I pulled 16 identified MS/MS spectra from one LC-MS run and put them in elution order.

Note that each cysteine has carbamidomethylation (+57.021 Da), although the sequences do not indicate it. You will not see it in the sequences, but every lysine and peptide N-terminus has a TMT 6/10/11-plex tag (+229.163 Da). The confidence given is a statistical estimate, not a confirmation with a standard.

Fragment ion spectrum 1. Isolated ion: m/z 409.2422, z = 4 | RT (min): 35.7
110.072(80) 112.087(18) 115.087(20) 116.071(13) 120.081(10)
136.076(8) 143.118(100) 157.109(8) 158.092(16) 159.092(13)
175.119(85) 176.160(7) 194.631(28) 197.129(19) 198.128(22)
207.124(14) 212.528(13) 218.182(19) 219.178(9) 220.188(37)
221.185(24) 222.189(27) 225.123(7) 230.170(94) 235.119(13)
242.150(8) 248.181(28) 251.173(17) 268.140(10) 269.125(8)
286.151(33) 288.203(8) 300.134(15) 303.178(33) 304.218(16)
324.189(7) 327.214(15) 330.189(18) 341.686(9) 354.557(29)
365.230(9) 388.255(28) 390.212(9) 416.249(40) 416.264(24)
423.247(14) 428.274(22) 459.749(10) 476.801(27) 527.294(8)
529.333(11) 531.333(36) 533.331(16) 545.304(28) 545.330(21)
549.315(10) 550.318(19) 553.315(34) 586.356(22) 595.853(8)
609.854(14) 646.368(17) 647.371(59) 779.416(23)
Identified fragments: 110.072 imm(H), 112.087 imm(R-NH3), 157.109 y1-H2O, 158.092 y1-NH3, 159.092 imm(W), 175.119 y1, 207.124 internal-PH-CO, 230.170 intact tag, 235.119 internal-PH, 242.150 internal-LQ, 286.151 y2-NH3, 303.178 y2, 327.214 internal-GIR, 341.686 y5 2+, 388.255 a1, 390.212 y6 2+, 416.249 b1, 416.264 y3, 428.274 b5 2+, 459.749 y7-NH3 2+, 476.801 b6 2+, 527.294 y4-H2O, 529.333 b2, 545.304 y4, 545.330 b7 2+, 553.315 y9 2+, 586.356 b3, 609.854 b8 2+, 779.416 y6
Match: WLGIRPHELQR
ID confidence: high
Taxon: Synechococcus elongatus
Precursor neutral mass: 1632.940 Da
Order not fixed by the main ion series: I4-R5

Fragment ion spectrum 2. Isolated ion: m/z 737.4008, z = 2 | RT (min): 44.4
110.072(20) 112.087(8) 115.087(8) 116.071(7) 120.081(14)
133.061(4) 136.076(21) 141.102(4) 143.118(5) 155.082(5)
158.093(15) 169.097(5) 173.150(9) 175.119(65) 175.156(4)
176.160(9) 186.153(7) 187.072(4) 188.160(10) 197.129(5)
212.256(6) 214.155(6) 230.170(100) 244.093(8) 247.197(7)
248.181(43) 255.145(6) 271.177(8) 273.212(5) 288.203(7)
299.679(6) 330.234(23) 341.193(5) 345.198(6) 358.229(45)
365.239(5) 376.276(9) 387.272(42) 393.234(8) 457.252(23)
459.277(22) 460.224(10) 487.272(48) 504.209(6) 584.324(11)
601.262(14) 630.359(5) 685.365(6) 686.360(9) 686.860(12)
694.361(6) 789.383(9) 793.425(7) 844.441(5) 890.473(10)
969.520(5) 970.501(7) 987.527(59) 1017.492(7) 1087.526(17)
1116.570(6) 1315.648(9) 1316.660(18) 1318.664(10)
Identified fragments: 112.087 imm(R-NH3), 136.076 imm(Y), 158.093 y1-NH3, 175.119 y1, 187.072 internal-AD, 230.170 intact tag, 244.093 internal-GAD, 271.177 y2-NH3, 288.203 y2, 330.234 a1, 358.229 b1, 387.272 y3, 459.277 a2, 487.272 b2, 504.209 internal-PYGAD, 584.324 b3, 601.262 internal-PPYGAD, 630.359 y6, 793.425 y7, 844.441 b5, 890.473 y8, 969.520 y9-H2O, 970.501 y9-NH3, 987.527 y9, 1087.526 b8, 1116.570 y10
Match: QEPPYGADVLR
ID confidence: high
Taxon: Synechococcus sp.
Precursor neutral mass: 1472.787 Da
Order not fixed by the main ion series: G6-D8

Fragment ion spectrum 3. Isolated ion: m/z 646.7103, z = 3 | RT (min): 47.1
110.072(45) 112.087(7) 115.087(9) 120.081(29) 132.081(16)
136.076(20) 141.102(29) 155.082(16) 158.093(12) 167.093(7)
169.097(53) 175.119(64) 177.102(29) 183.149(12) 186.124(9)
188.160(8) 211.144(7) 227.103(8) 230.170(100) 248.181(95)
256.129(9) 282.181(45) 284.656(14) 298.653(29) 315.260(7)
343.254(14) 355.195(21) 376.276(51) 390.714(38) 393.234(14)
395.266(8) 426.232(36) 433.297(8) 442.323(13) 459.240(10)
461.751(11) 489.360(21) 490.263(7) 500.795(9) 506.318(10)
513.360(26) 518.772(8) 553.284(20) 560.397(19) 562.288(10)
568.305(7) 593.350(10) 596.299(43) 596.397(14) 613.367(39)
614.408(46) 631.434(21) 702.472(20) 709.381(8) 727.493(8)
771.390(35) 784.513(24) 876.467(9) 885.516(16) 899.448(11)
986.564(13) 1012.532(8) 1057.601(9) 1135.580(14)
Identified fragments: 110.072 imm(H), 230.170 intact tag, 298.653 b3 2+, 355.195 b4 2+, 376.276 y1, 390.714 b5 2+, 426.232 b6 2+, 459.240 b2, 461.751 b7 2+, 489.360 y2, 490.263 b8 2+, 518.772 b9 2+, 553.284 b10-H2O 2+, 560.397 y3, 562.288 b10 2+, 568.305 a3, 596.299 b3, 614.408 y4-NH3, 631.434 y4, 702.472 y5, 709.381 b4
Match: DNHIAAAGGSIAAAIK
ID confidence: high
Precursor neutral mass: 1937.109 Da
Order not fixed by the main ion series: D1-N2

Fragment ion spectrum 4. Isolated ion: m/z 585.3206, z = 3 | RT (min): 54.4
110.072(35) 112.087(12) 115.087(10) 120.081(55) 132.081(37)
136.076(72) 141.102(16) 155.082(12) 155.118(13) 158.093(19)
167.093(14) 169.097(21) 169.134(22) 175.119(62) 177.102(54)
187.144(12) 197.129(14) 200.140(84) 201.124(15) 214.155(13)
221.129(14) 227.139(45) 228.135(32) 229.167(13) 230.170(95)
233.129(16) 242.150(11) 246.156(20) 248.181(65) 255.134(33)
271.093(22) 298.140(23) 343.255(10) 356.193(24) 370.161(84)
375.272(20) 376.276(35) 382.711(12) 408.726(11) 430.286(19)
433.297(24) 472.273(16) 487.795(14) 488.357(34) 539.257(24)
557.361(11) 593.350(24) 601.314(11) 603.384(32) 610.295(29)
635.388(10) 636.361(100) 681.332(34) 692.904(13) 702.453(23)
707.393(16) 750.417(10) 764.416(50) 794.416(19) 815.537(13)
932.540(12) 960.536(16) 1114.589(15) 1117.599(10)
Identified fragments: 112.087 imm(R-NH3), 136.076 imm(Y), 158.093 y1-NH3, 175.119 y1, 230.170 intact tag, 430.286 b2, 539.257 y5, 593.350 b3, 610.295 y6, 681.332 y7, 707.393 b4, 764.416 b5, 794.416 y8, 932.540 a7, 960.536 b7
Match: SLYNGPVIAAGGYSR
ID confidence: high
Precursor neutral mass: 1752.940 Da
Order not fixed by the main ion series: S1-L2, P6-V7, G11-S14

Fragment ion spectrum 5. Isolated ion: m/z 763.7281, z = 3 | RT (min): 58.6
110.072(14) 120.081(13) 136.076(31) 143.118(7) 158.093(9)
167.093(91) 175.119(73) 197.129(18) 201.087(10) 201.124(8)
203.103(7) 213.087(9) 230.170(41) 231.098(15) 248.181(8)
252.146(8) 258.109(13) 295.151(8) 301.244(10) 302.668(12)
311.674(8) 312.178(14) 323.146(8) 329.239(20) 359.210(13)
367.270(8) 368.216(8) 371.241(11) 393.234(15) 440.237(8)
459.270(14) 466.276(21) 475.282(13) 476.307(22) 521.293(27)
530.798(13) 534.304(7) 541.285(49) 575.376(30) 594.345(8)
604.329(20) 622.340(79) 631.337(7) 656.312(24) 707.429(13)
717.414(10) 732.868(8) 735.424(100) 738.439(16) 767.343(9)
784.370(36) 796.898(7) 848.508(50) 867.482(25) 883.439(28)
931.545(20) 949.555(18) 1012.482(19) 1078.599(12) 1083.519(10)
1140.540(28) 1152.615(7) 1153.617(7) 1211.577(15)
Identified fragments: 110.072 imm(H), 136.076 imm(Y), 158.093 y1-NH3, 175.119 y1, 201.087 internal-EA, 203.103 internal-TE-CO, 213.087 internal-TE-H2O, 230.170 intact tag, 231.098 internal-TE, 258.109 internal-EAG, 295.151 y2-NH3, 312.178 y2, 393.234 b1, 440.237 y3, 521.293 b2, 541.285 y4, 594.345 a3, 604.329 b3-H2O, 622.340 b3, 656.312 y5, 707.429 a4, 717.414 b4-H2O, 735.424 b4, 767.343 y6-NH3, 784.370 y6, 848.508 b5, 883.439 y7, 931.545 b6-H2O, 949.555 b6, 1012.482 y8, 1078.599 b7, 1083.519 y9, 1140.540 y10, 1211.577 y11
Match: YQTLLTEAGAEVQDTQHR
ID confidence: high
Taxon: Synechococcus elongatus
Precursor neutral mass: 2288.162 Da
Order not fixed by the main ion series: none

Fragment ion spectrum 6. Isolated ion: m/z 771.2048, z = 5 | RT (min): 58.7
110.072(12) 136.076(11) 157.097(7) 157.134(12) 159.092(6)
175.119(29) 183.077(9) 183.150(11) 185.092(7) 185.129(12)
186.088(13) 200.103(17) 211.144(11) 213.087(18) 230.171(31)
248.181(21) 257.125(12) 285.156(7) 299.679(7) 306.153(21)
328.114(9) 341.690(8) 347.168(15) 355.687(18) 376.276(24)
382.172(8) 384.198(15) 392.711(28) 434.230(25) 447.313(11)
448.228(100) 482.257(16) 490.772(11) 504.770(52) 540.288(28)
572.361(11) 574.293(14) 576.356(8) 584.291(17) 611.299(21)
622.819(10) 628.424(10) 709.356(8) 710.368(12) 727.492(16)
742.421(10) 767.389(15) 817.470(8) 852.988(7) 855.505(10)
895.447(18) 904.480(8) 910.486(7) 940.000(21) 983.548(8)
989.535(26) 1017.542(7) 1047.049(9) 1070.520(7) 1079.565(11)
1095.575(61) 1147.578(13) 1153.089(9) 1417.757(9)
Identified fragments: 110.072 imm(H), 136.076 imm(Y), 157.097 internal-VG, 157.134 internal-LA-CO, 175.119 y1, 185.092 internal-DP-CO, 185.129 internal-LA, 186.088 internal-GQ, 200.103 internal-AQ, 213.087 internal-DP, 230.171 intact tag, 257.125 internal-AQG, 285.156 internal-VGQ, 306.153 b3 2+, 328.114 internal-DPD, 355.687 b4 2+, 384.198 b5 2+, 448.228 b6 2+, 482.257 b2, 504.770 b7 2+, 540.288 b8 2+, 611.299 b3, 710.368 b4, 742.421 y7, 767.389 b5, 855.505 y8, 895.447 b6, 904.480 y16 2+, 940.000 y17 2+, 989.535 y18 2+, 1047.049 y19 2+, 1079.565 b8, 1095.575 y20 2+, 1153.089 y21 2+, 1417.757 y13
Match: DHEVGQLAIAQGVDPDVAYARPEAHQLTQALGPR
ID confidence: high
Precursor neutral mass: 3850.988 Da
Order not fixed by the main ion series: D1-H2, I9-V13, Y19-R21, P22-Q26, T28-P33

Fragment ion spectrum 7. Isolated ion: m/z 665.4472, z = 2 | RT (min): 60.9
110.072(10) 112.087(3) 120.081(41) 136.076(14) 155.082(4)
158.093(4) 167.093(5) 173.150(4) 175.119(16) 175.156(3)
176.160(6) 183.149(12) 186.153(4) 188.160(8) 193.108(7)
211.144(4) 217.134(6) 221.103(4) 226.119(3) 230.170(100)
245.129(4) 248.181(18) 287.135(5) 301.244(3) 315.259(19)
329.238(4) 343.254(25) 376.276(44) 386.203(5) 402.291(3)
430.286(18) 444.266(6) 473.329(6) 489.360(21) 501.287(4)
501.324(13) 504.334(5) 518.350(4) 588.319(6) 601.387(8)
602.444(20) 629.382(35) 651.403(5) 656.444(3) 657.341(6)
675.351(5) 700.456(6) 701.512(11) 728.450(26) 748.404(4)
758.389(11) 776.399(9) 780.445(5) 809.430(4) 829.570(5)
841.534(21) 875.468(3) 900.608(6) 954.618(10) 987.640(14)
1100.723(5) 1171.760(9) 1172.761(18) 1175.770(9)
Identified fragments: 230.170 intact tag, 287.135 internal-SAQ, 315.259 a1, 343.254 b1, 376.276 y1, 386.203 internal-SAQV, 402.291 a2, 430.286 b2, 473.329 a3, 489.360 y2, 501.324 b3, 601.387 a4, 602.444 y3, 629.382 b4, 656.444 parent-H2O 2+, 700.456 a5, 701.512 y4, 728.450 b5, 829.570 y5, 841.534 b6, 900.608 y6, 954.618 b7, 987.640 y7
Match: LSAQVLLK
ID confidence: high
Precursor neutral mass: 1328.880 Da
Order not fixed by the main ion series: none

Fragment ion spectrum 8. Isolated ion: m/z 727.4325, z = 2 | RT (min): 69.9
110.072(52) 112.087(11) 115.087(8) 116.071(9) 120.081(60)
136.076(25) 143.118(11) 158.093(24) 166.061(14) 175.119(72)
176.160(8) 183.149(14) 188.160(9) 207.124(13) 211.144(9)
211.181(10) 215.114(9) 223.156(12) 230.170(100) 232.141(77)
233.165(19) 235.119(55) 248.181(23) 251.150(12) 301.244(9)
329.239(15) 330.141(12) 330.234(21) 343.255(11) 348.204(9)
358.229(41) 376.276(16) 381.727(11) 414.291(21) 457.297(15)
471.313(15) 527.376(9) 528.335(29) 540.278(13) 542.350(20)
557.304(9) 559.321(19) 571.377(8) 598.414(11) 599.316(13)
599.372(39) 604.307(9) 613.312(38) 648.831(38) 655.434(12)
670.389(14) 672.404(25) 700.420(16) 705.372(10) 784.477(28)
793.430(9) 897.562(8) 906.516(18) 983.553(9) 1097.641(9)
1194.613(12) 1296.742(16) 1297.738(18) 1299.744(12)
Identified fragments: 112.087 imm(R-NH3), 158.093 y1-NH3, 175.119 y1, 230.170 intact tag, 330.141 y3-NH3, 330.234 a1, 358.229 b1, 471.313 b2, 540.278 y5-NH3, 542.350 b3, 557.304 y5, 655.434 b4, 670.389 y6, 784.477 b5, 897.562 b6, 983.553 y9
Match: QIALELPLGDR
ID confidence: high
Precursor neutral mass: 1452.850 Da
Order not fixed by the main ion series: P7-D10

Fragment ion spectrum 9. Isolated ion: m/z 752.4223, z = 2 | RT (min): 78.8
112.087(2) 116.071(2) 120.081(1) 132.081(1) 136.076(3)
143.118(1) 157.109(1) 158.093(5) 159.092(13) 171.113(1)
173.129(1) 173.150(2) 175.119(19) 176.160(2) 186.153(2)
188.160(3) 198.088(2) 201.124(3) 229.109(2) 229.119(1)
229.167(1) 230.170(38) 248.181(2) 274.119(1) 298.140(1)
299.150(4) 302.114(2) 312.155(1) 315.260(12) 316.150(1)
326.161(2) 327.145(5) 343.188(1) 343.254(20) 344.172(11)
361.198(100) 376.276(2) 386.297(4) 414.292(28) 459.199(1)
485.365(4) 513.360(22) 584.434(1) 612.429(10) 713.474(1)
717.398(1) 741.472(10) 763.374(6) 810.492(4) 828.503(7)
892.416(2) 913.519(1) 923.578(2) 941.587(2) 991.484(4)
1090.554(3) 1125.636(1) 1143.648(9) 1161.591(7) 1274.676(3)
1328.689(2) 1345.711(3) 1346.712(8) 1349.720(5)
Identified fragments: 112.087 imm(R-NH3), 143.118 internal-AV-CO, 157.109 y1-H2O, 158.093 y1-NH3, 159.092 imm(W), 171.113 internal-AV, 173.129 internal-SL-CO, 175.119 y1, 201.124 internal-SL, 229.119 internal-VE, 230.170 intact tag, 274.119 internal-DW-CO, 298.140 internal-VES-H2O, 302.114 internal-DW, 315.260 a1, 316.150 internal-VES, 343.188 y2-H2O, 343.254 b1, 344.172 y2-NH3, 361.198 y2, 386.297 a2, 414.292 b2, 459.199 y3-NH3, 485.365 a3, 513.360 b3, 584.434 a4, 612.429 b4, 713.474 a5, 741.472 b5, 763.374 y6, 810.492 b6-H2O, 828.503 b6, 892.416 y7, 923.578 b7-H2O, 941.587 b7, 991.484 y8, 1090.554 y9, 1125.636 b9-H2O, 1143.648 b9, 1161.591 y10
Match: LAVVESLSDWR
ID confidence: high
Precursor neutral mass: 1502.830 Da
Order not fixed by the main ion series: S8-D9

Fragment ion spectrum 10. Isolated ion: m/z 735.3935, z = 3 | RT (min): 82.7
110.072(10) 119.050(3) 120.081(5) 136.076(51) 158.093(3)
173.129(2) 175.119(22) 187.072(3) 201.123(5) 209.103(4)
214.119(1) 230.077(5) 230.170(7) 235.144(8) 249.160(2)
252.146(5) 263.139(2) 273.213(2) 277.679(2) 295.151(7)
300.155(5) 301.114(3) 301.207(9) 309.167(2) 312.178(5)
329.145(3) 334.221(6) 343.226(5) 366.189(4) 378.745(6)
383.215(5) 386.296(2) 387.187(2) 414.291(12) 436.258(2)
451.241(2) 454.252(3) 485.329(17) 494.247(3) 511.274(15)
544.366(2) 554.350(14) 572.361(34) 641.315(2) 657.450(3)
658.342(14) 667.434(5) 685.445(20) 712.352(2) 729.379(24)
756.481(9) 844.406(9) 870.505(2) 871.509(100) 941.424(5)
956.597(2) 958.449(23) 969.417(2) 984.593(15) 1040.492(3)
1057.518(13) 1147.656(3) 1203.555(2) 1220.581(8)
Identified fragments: 110.072 imm(H), 120.081 imm(F), 136.076 imm(Y), 158.093 y1-NH3, 173.129 internal-SL-CO, 175.119 y1, 187.072 internal-AD, 201.123 internal-SL, 209.103 internal-AH, 214.119 internal-VN, 230.077 internal-ND, 230.170 intact tag, 235.144 internal-YV-CO, 263.139 internal-YV, 273.213 a1, 295.151 y2-NH3, 300.155 internal-LAD, 301.114 internal-NDA, 301.207 b1, 312.178 y2, 329.145 internal-VND, 366.189 y3-NH3, 383.215 y3, 386.296 a2, 387.187 internal-SLAD, 414.291 b2, 454.252 y4, 485.329 b3, 494.247 y5-NH3, 511.274 y5, 544.366 a4, 554.350 b4-H2O, 572.361 b4, 641.315 y6-NH3, 657.450 a5, 658.342 y6, 667.434 b5-H2O, 685.445 b5, 712.352 y7-NH3, 729.379 y7, 756.481 b6, 844.406 y8, 871.509 b7, 941.424 y9-NH3, 956.597 a8, 958.449 y9, 984.593 b8, 1040.492 y10-NH3, 1057.518 y10, 1147.656 b9, 1203.555 y11-NH3, 1220.581 y11
Match: ALASLADIYVNDAFGAAHR
ID confidence: high
Precursor neutral mass: 2203.159 Da
Order not fixed by the main ion series: none

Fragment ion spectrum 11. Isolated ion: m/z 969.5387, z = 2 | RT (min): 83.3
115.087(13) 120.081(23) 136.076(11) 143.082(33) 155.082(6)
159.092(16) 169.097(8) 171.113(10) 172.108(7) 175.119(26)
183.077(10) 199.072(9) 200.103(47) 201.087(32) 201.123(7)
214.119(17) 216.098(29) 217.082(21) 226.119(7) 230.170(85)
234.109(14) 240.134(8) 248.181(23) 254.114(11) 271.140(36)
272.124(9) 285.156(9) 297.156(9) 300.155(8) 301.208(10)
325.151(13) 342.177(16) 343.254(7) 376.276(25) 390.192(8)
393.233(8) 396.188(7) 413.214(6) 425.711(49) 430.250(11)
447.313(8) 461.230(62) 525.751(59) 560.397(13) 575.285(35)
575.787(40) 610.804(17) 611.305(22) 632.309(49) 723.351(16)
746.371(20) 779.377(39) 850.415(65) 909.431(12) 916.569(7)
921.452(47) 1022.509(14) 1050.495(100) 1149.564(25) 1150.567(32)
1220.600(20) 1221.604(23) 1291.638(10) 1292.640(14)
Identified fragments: 136.076 imm(Y), 159.092 imm(W), 230.170 intact tag, 376.276 y1, 393.233 b1, 447.313 y2, 560.397 y3, 723.351 b4, 909.431 b5, 916.569 y7, 1022.509 b6, 1150.567 b8
Match: YNSEWLAGLDLAK
ID confidence: fairly high
Taxon: Synechococcus elongatus
Precursor neutral mass: 1937.063 Da
Order not fixed by the main ion series: N2-E4, A7-G8, L9-D10
Apparently also in the isolation window: AESDFAAEVAAQAAAAQS [z=2] - 234.109 y2, 430.250 b2, 632.309 b4, 779.377 b5, 850.415 b6, 921.452 b7, 1050.495 b8, 1149.564 b9, 1220.600 b10, 1291.638 b11

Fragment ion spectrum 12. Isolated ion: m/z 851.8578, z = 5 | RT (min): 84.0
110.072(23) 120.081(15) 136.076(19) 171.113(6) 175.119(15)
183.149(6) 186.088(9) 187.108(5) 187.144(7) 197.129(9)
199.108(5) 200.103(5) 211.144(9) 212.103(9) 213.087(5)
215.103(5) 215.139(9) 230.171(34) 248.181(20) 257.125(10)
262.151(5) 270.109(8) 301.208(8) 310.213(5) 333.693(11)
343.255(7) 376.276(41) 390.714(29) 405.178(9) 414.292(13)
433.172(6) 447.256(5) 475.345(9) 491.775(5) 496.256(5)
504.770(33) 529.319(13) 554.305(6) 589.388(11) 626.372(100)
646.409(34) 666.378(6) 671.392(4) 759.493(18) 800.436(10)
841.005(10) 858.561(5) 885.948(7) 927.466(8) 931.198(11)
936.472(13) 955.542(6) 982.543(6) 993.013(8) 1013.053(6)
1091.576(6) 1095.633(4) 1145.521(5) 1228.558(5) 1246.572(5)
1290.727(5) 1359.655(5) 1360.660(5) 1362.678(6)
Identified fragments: 136.076 imm(Y), 171.113 internal-LG, 183.149 internal-LP-CO, 186.088 internal-GQ, 187.144 internal-TI-CO, 197.129 internal-TI-H2O, 199.108 internal-PT, 200.103 internal-QA, 211.144 internal-LP, 213.087 internal-PD, 215.139 internal-TI, 230.171 intact tag, 257.125 internal-AGQ, 270.109 internal-PDG, 301.208 b1, 376.276 y1, 414.292 b2, 433.172 internal-PDGY, 475.345 y2, 589.388 y3, 626.372 b4, 646.409 y4, 759.493 y5, 800.436 y13-NH3 2+, 858.561 y6, 885.948 b14 2+, 927.466 b15-H2O 2+, 936.472 b15 2+, 993.013 b16 2+, 1091.576 b18-NH3 2+, 1290.727 y10
Match: ALPDPRPEQAYTSDTIITLAGQAQPTPDGYVLGNVK
ID confidence: fairly high
Taxon: Synechococcus elongatus
Precursor neutral mass: 4254.253 Da
Order not fixed by the main ion series: P3-D4, P5-D14, I17-T26, P27-Y30

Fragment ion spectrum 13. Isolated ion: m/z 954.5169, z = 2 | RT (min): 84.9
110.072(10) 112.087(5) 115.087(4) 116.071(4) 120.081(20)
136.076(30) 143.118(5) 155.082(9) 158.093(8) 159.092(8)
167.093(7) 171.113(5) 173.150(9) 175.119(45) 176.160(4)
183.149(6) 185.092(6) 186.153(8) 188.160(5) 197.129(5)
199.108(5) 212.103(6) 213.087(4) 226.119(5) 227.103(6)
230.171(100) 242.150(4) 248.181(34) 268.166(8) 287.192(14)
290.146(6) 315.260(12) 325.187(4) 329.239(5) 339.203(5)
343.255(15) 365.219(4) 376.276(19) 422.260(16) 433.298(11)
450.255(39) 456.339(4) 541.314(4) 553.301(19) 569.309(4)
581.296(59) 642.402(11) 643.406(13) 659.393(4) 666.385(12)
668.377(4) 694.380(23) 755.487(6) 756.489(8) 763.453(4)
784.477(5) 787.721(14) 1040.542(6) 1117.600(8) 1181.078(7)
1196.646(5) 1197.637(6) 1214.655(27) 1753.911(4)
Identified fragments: 112.087 imm(R-NH3), 120.081 imm(F), 136.076 imm(Y), 143.118 internal-GL-CO, 155.082 internal-PG, 158.093 y1-NH3, 171.113 internal-GL, 175.119 y1, 230.171 intact tag, 268.166 internal-PGL, 287.192 b1, 290.146 y2, 325.187 internal-PGLG, 365.219 internal-IPPG, 422.260 a2, 450.255 b2, 553.301 a3, 569.309 internal-PPGLGF, 581.296 b3, 666.385 a4, 694.380 b4, 1117.600 y11, 1196.646 y12-H2O, 1197.637 y12-NH3, 1214.655 y12
Match: GYMIPPGLGFVAVSDR
ID confidence: fairly high
Taxon: Synechococcus elongatus
Precursor neutral mass: 1907.019 Da
Order not fixed by the main ion series: P6-S14

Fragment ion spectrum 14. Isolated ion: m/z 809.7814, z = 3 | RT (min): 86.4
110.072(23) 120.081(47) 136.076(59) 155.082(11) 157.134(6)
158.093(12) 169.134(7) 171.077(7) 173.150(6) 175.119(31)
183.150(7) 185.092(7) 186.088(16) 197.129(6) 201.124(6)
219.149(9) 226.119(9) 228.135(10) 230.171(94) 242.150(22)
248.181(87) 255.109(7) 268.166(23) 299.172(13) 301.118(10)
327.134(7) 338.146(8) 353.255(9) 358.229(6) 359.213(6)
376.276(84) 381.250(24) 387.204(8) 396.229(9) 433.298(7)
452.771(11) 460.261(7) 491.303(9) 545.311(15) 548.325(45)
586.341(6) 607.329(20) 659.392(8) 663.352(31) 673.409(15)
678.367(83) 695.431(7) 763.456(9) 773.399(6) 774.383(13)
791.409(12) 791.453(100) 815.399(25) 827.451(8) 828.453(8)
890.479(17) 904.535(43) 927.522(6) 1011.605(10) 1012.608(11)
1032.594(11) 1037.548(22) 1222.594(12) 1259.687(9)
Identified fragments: 120.081 imm(F), 158.093 internal-QG-CO, 186.088 internal-QG, 228.135 internal-VQ, 230.171 intact tag, 242.150 internal-LQ, 299.172 internal-LQG, 359.213 b1, 376.276 y1, 387.204 y5-H2O 2+, 460.261 b2, 491.303 y2, 548.325 y3, 607.329 b3, 663.352 y4, 678.367 b4, 763.456 a5, 773.399 y5-H2O, 774.383 y5-NH3, 791.409 y5, 791.453 b5, 890.479 y6, 904.535 b6, 1032.594 b7, 1037.548 y7, 1259.687 b10-H2O
Match: ETFAILQGSTIFVQDGDK
ID confidence: high
Precursor neutral mass: 2426.322 Da
Order not fixed by the main ion series: G8-I11

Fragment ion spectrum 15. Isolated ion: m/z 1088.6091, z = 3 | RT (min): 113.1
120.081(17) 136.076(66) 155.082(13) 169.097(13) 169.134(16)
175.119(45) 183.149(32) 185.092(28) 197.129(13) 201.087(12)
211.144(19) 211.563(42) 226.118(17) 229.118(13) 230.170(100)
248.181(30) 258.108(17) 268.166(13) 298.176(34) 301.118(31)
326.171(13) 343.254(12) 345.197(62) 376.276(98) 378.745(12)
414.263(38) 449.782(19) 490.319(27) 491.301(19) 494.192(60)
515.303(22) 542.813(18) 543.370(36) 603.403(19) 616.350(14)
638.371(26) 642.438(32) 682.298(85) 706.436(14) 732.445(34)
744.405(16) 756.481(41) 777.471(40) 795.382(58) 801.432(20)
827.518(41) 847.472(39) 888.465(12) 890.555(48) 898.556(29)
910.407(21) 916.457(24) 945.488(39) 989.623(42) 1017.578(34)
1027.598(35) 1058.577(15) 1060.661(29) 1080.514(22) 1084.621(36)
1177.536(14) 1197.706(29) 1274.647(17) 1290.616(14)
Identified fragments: 136.076 imm(Y), 230.170 intact tag, 268.166 internal-GPI, 326.171 internal-PID, 343.254 b1, 376.276 y1, 490.319 y2, 543.370 b3, 603.403 y3, 706.436 b4, 732.445 y4, 777.471 b5, 847.472 y5, 890.555 b6, 989.623 b7, 1017.578 y7, 1060.661 b8
Match: IVTYALVAGGTGPIDEYLLAGLDEINK
ID confidence: high
Precursor neutral mass: 3262.805 Da
Order not fixed by the main ion series: V2-T3, G9-A20, G21-L22
Apparently also in the isolation window: VTLVNAAEGLNTTIDVADDTYILDAAEEQGIDLPYSCR [z=4] - 175.119 y1, 642.438 b4, 682.298 y5, 756.481 b5, 795.382 y6, 827.518 b6, 898.556 b7, 910.407 y7, 1027.598 b8, 1080.514 y9, 1084.621 b9, 1197.706 b10

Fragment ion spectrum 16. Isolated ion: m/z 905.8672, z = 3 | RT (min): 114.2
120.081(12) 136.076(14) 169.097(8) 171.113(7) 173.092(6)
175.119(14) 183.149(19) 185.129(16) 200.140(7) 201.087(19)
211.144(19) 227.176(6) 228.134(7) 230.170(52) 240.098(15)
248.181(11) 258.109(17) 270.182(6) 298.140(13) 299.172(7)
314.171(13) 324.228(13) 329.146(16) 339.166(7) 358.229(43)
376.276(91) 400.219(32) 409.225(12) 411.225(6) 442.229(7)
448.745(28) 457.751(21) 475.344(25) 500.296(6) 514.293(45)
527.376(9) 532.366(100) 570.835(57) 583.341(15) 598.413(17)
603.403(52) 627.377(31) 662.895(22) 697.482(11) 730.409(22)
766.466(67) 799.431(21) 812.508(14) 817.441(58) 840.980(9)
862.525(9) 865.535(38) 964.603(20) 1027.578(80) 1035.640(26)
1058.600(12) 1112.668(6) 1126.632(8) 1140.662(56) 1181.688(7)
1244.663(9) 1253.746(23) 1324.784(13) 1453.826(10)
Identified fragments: 120.081 imm(F), 136.076 imm(Y), 171.113 internal-VA, 173.092 internal-AE-CO, 183.149 internal-PL-CO, 185.129 internal-LA, 200.140 internal-QV-CO, 201.087 internal-AE, 211.144 internal-PL, 227.176 internal-LI, 228.134 internal-QV, 230.170 intact tag, 240.098 internal-EQ-H2O, 258.109 internal-EQ, 270.182 internal-VAV, 299.172 internal-QVA, 314.171 internal-LAE, 324.228 internal-PLI, 329.146 internal-AEQ, 358.229 b1, 376.276 y1, 442.229 internal-LAEQ, 475.344 y2, 532.366 y3, 583.341 b3, 603.403 y4, 730.409 b4, 766.466 y5, 799.431 b5-H2O, 817.441 b5, 865.535 y6, 964.603 y7, 1027.578 b7, 1035.640 y8, 1112.668 a8, 1140.662 b8, 1253.746 b9, 1324.784 b10, 1453.826 b11
Match: QPQFSPLILAEQVAVVYAGVK
ID confidence: high
Precursor neutral mass: 2714.580 Da
Order not fixed by the main ion series: P2-Q3, P6-L7, Q12-V13

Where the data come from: Organism: Synechococcus elongatus PCC 7942 = FACHB-805. The sample: strain: PCC 7942. enzyme=trypsin. Spectra were acquired on Q Exactive HF.